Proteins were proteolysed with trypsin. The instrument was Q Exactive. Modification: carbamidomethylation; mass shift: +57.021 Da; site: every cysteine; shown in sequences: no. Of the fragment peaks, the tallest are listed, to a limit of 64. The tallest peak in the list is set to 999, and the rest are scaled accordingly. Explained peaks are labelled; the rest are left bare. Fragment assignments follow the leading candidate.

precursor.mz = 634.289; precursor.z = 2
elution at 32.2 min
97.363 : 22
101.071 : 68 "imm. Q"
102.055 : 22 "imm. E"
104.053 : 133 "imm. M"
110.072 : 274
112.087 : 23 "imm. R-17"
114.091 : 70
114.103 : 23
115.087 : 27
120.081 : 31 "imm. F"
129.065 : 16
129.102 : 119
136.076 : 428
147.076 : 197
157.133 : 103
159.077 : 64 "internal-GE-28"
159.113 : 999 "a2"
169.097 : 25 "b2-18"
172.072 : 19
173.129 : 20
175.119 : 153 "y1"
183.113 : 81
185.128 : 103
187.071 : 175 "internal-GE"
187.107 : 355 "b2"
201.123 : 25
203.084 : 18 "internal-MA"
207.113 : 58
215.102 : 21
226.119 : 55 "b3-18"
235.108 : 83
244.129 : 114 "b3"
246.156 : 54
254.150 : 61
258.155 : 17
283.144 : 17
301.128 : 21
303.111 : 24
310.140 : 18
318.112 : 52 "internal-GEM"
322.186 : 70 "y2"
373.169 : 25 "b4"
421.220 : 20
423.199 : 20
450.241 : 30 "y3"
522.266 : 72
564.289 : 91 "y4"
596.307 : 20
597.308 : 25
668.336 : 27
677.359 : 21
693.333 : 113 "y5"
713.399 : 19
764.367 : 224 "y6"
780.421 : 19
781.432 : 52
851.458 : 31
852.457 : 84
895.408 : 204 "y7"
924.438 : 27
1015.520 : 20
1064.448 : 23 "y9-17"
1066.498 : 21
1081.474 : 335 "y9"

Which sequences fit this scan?
SVGEMAENQFR (prob. 99%)

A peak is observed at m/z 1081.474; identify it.
The ion observed at m/z 1081.474 is y9. It represents the last 9 residues (GEMAENQFR), charge 1+.

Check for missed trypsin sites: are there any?
The peptide contains none.